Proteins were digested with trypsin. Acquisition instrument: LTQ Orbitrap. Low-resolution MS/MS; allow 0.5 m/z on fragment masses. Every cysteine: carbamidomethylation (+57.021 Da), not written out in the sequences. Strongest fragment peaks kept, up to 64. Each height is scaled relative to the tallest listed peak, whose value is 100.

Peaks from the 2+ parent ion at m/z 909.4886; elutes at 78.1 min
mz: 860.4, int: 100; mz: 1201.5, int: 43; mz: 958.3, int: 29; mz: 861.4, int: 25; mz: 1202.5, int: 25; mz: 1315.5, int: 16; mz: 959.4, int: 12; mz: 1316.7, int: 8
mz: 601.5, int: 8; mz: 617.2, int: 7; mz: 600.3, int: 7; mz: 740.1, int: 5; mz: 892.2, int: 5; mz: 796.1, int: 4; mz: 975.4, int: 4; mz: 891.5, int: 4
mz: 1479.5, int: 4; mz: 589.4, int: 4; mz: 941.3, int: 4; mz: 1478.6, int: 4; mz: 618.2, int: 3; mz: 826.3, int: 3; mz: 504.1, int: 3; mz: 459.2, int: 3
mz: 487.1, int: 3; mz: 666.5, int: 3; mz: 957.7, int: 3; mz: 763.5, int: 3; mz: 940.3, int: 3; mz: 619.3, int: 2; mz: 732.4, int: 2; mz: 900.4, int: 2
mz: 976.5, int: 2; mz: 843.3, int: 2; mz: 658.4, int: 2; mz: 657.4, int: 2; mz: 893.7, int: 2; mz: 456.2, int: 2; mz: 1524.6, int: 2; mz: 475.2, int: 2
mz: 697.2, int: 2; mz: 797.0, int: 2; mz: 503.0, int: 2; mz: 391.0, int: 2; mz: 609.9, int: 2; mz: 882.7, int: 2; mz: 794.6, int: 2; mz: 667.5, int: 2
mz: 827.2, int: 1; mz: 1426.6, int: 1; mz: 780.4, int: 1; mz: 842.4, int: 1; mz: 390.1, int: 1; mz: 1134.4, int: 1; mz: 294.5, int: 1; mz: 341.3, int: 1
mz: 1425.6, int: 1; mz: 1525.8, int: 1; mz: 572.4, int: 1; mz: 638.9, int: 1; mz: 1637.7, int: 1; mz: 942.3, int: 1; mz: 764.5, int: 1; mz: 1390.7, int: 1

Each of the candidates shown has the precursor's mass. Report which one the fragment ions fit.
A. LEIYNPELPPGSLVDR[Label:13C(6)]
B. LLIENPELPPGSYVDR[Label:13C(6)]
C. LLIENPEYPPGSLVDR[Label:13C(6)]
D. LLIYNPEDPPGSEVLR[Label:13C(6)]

D; LLIYNPEDPPGSEVLR[Label:13C(6)]. The b and y ions that match come to 3 for A, 5 for B, 5 for C and 19 for D.

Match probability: 0.99
Marked peaks: {"y4-H2O": 504.1, "b5-NH3": 600.3, "b5": 617.2, "b5 isotope": 618.2, "y12++": 658.4, "b6-NH3": 697.2, "y7": 763.5, "y7 isotope": 764.5, "b7-NH3": 826.3, "b7-NH3 isotope": 827.2, "b7": 843.3, "y8": 860.4, "y8 isotope": 861.4, "precursor-H2O++": 900.4, "b8-H2O": 940.3, "b8-NH3": 941.3, "b8-NH3 isotope": 942.3, "b8": 958.3, "b8 isotope": 959.4, "y9": 975.4, "y9 isotope": 976.5, "y11": 1201.5, "y11 isotope": 1202.5, "y12": 1315.5, "b13": 1425.6, "y13": 1478.6, "b14": 1524.6, "b14 isotope": 1525.8, "b15": 1637.7}